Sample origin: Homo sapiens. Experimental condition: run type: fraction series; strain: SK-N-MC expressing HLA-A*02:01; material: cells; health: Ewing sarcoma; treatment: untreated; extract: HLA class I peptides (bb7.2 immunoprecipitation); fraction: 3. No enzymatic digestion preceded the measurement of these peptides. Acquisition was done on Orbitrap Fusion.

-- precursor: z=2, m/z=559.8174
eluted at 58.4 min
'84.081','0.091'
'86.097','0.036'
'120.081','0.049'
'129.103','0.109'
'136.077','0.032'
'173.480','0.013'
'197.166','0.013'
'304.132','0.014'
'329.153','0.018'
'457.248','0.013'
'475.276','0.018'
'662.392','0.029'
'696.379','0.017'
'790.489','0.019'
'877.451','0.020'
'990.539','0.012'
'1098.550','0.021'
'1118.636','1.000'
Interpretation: KLASYVKFY
Match probability: 0.90
Next best: n/a
Mods: none | Calculated mass: 1117.6172 Da | Explained intensity: 87% | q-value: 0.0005 | Measured neutral mass: 1117.620 Da | Order not fixed by the main ion series: A3-V6, F8-Y9
What each peak is:
'84.081','0.091' Imm-K-NH3
'86.097','0.036' Imm-L/I
'120.081','0.049' Imm-F
'129.103','0.109' ?
'136.077','0.032' Imm-Y
'173.480','0.013' ?
'197.166','0.013' ?
'304.132','0.014' ?
'329.153','0.018' y2
'457.248','0.013' y3
'475.276','0.018' ?
'662.392','0.029' b6
'696.379','0.017' ?
'790.489','0.019' b7
'877.451','0.020' y7
'990.539','0.012' y8
'1098.550','0.021' ?
'1118.636','1.000' parent